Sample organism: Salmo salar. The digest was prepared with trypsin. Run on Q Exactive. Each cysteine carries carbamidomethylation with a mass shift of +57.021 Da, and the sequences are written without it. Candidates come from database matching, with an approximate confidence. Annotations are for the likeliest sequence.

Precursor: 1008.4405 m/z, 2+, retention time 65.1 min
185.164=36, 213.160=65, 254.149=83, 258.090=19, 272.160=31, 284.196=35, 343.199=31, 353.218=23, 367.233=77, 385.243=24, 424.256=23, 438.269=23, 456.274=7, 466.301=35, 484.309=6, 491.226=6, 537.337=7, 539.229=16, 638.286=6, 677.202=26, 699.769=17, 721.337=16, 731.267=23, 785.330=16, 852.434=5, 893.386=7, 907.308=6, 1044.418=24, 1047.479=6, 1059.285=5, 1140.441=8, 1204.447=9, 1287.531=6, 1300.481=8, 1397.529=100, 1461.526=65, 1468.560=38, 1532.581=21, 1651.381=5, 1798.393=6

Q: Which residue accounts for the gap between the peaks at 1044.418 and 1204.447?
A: Delta = 160.029; match: cysteine (C) with carbamidomethylation (residue mass 160.031).

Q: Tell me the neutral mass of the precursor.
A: Take the m/z, subtract 1.00728, multiply what remains by 2, and you get 2014.866 Da.

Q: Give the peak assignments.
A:
| m/z | ion |
|---|---|
| 539.229 | y4 |
| 785.330 | y6 |
| 1044.418 | y9 |
| 1204.447 | y10 |
| 1461.526 | y12 |
| 731.267 | y12++ |
| 1532.581 | y13 |
| 213.160 | b2 |
| 284.196 | b3 |
| 385.243 | b4 |
| 484.309 | b5 |
| 721.337 | y6-CH4SO |
| 893.386 | y8-CH4SO |
| 1140.441 | y10-CH4SO |
| 1300.481 | y11-CH4SO |
| 1397.529 | y12-CH4SO |
| 1468.560 | y13-CH4SO |
| 367.233 | b4-H2O |
| 466.301 | b5-H2O |
| 537.337 | b6-H2O |
| 185.164 | a2 |
| 254.149 | int VAT-H2O |
| 258.090 | int PC |
| 272.160 | int VAT |
| 343.199 | int ATVA |
| 677.202 | int PCCSGD |

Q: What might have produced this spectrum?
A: IVATVAPCCSGDM(ox)VTCMK
Assignment confidence: 98%
Next best: none found

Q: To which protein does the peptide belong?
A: Albumin 1 (alb1, P21848), residues 256 to 273; it is shared, with other genes numbering 1.

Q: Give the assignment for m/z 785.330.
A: The identity of the m/z 785.330 peak is y6: the last 6 residues (MVTCMK), charge 1+.

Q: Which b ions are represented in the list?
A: b2, b3, b4 and b5.